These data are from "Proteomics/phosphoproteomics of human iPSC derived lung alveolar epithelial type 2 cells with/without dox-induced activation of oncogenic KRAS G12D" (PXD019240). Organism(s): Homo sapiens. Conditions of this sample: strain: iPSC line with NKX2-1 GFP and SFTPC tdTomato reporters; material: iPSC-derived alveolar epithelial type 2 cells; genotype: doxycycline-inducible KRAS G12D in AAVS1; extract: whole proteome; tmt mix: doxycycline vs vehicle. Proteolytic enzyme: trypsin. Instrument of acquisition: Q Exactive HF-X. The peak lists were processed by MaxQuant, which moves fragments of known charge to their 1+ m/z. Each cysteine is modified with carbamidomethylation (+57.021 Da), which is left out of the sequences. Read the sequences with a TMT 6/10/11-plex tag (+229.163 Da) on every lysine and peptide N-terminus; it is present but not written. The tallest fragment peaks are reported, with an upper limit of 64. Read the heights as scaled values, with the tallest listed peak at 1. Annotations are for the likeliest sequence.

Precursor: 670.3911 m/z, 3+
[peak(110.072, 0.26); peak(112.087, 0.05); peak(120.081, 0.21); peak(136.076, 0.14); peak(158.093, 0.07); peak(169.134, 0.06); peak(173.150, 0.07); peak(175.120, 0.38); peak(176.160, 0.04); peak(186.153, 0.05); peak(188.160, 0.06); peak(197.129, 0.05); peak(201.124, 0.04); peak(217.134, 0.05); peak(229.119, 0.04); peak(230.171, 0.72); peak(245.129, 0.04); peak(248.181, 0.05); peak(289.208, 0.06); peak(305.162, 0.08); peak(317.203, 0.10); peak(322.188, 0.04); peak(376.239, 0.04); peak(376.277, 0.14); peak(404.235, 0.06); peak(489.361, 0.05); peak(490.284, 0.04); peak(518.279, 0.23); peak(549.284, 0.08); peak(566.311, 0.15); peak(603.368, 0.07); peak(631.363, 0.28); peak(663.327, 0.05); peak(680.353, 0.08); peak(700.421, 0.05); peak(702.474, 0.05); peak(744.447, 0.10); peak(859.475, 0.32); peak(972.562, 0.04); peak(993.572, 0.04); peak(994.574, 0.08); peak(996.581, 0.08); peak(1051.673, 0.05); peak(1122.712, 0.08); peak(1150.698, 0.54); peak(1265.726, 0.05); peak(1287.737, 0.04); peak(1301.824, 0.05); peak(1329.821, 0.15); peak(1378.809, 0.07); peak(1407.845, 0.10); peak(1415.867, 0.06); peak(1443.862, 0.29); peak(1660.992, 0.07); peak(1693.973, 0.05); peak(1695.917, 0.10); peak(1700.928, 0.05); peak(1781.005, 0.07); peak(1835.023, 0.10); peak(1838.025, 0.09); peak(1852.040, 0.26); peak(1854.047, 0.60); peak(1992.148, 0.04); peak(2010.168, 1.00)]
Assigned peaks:
175.12: y1
322.19: y2
566.31: y4
680.35: y5
1150.70: y7
1265.73: y8
1378.81: y9
317.20: b1
404.24: b2
518.28: b3
631.36: b4
744.45: b5
859.48: b6
972.56: b7
1329.82: b8
1443.86: b9
158.09: y1-NH3
305.16: y2-NH3
549.28: y4-NH3
663.33: y5-NH3
289.21: a1
376.24: a2
490.28: a3
603.37: a4
1301.82: a8
1415.87: a9
201.12: internal LD-CO
217.13: internal PF-CO
229.12: internal LD
245.13: internal PF
700.42: internal DLKN
112.09: imm R-NH3
120.08: imm F
230.17: cleaved tag
Assignment: SSNLLDLKNPFFR
Posterior probability: 0.99
Modified residues: only the fixed ones
Theoretical neutral mass: 2008.1511 Da
Precursor mass error: +0.2 ppm
Intensity explained: 55%
Bond coverage: 11 of 12
Species: Homo sapiens
Observed mass: 2008.151 Da